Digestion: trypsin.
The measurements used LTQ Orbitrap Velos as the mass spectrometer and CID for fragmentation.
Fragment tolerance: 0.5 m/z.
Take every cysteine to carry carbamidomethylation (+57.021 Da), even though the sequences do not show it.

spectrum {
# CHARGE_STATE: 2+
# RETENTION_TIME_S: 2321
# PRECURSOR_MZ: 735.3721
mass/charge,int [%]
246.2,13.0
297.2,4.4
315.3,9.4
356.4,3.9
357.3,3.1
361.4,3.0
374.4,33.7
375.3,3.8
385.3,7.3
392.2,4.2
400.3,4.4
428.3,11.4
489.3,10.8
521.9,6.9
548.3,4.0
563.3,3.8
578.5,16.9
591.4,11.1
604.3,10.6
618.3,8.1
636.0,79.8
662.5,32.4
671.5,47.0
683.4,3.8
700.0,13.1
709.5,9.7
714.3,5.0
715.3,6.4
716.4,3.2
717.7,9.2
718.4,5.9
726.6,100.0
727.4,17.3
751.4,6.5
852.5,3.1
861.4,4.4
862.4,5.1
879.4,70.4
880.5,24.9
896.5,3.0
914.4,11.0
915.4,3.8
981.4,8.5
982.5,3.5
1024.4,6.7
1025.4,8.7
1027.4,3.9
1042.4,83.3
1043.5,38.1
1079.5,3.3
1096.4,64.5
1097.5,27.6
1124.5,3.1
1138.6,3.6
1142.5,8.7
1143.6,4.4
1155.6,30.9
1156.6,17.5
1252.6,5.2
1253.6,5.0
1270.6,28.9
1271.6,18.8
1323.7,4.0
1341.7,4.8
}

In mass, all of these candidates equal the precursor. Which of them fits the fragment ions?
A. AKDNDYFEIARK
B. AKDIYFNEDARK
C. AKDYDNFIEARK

The answer is AKDIYFNEDARK, option B. How many b and y ions match? 11 for A, 20 for B and 11 for C.

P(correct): 0.99
Peak annotations:
297.2	b3-18
315.3	b3
356.4	y3-18
374.4	y3
375.3	y3 isotope
400.3	a4
428.3	b4
489.3	y4
521.9	y8^2+
563.3	a5
578.5	y9^2+
591.4	b5
618.3	y5
636.0	y10^2+
662.5	b11^2+
700.0	y11^2+
714.3	y6-18
715.3	y6-17
716.4	y6-17 isotope
726.6	parent-18^2+
852.5	b7
861.4	y7-18
862.4	y7-17
879.4	y7
880.5	y7 isotope
981.4	b8
982.5	b8 isotope
1024.4	y8-18
1025.4	y8-17
1042.4	y8
1043.5	y8 isotope
1079.5	b9-17
1096.4	b9
1097.5	b9 isotope
1138.6	y9-17
1155.6	y9
1156.6	y9 isotope
1252.6	y10-18
1270.6	y10
1271.6	y10 isotope
1323.7	b11